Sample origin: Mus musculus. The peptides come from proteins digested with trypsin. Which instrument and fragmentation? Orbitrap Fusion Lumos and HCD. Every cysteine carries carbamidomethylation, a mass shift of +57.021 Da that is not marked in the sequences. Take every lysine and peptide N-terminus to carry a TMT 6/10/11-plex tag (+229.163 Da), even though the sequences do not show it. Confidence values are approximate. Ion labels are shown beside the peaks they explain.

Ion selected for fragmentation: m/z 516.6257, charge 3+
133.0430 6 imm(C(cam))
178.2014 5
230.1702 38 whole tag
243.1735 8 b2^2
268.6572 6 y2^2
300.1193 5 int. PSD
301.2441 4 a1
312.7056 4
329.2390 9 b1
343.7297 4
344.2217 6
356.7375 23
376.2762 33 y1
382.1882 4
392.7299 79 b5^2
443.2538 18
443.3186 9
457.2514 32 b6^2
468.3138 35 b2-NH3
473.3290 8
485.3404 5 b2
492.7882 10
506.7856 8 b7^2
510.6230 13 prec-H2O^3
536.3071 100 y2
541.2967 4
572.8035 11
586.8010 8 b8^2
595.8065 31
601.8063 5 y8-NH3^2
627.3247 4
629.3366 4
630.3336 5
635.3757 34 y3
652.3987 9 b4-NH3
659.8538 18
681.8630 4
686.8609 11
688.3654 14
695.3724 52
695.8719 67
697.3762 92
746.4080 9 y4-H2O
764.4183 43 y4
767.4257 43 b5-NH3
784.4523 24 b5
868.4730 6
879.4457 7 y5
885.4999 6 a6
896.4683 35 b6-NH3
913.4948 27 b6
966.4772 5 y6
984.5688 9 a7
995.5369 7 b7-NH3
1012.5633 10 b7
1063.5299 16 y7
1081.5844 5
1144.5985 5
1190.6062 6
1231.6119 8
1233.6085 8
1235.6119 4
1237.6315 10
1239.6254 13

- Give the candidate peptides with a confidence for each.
    VRPSDEVCK, 99%

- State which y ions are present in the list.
  y1, y2, y3, y4, y5, y6 and y7.